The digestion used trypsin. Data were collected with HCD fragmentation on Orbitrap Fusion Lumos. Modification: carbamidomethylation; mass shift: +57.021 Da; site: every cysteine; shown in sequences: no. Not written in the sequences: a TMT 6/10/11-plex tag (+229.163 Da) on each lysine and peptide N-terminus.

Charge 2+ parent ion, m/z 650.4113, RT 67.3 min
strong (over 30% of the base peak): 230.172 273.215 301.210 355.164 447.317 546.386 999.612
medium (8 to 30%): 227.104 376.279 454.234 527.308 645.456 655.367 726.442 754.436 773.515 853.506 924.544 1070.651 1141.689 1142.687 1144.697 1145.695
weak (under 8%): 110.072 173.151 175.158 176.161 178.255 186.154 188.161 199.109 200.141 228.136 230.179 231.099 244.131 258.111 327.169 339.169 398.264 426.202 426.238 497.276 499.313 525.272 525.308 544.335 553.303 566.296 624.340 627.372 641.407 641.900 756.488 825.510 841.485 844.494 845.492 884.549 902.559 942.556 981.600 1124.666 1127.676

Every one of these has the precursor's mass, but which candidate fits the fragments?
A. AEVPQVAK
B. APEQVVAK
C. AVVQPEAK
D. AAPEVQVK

Best fit: B
Matched b and y ions stand at 8 for A, 14 for B, 6 for C and 4 for D.

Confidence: 0.99
Marked peaks: 199.109 (int(PE-CO)), 200.141 (int(QV-CO)), 227.104 (int(PE)), 228.136 (int(QV)), 230.172 (whole tag), 258.111 (int(EQ)), 273.215 (a1), 301.210 (b1), 355.164 (int(PEQ)), 376.279 (y1), 398.264 (b2), 447.317 (y2), 454.234 (int(PEQV)), 499.313 (a3), 527.308 (b3), 546.386 (y3), 553.303 (int(PEQVV)), 624.340 (int(PEQVVA)), 627.372 (a4), 641.407 (parent-H2O++), 641.900 (parent-NH3++), 645.456 (y4), 655.367 (b4), 726.442 (a5), 754.436 (b5), 756.488 (y5-NH3), 773.515 (y5), 825.510 (a6), 853.506 (b6), 884.549 (y6-H2O), 902.559 (y6), 924.544 (b7), 981.600 (y7-H2O), 999.612 (y7)